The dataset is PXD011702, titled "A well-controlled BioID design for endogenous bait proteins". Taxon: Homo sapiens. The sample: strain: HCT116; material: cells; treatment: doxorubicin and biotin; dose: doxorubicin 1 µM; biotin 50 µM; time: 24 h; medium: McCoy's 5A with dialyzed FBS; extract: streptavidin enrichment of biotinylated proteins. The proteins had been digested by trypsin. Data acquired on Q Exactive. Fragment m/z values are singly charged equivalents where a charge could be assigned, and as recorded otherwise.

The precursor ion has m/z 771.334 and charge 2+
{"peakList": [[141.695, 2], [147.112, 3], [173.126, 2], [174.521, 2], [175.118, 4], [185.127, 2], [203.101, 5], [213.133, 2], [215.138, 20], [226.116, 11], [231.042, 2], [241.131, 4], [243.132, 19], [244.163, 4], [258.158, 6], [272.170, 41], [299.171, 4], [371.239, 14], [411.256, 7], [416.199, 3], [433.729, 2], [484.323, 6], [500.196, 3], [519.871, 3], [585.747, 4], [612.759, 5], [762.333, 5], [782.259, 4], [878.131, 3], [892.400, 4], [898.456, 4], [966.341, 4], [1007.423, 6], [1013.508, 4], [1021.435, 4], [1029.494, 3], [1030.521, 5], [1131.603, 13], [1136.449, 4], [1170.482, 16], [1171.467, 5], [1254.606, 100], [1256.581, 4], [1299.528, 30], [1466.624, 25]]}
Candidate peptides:
1. IEYDC[+305.0682]ELVPR, probability 90%
Mods: glutathionylation on C5 | Monoisotopic mass: 1540.6538 Da | Matched intensity: 35% | Source protein: Protein RCC2 (RCC2, Q9P258) | Residues: 301-310 | Taxon: Homo sapiens | Observed mass: 1540.653 Da
Peak labels: y1 = 175.118 | a2 = 215.138 | b2 = 243.132 | y2 = 272.170 | y3 = 371.239 | y4 = 484.323 | prec-H2O++ = 762.333 | y6 = 1021.435 | y7 = 1136.449 | y8 = 1299.528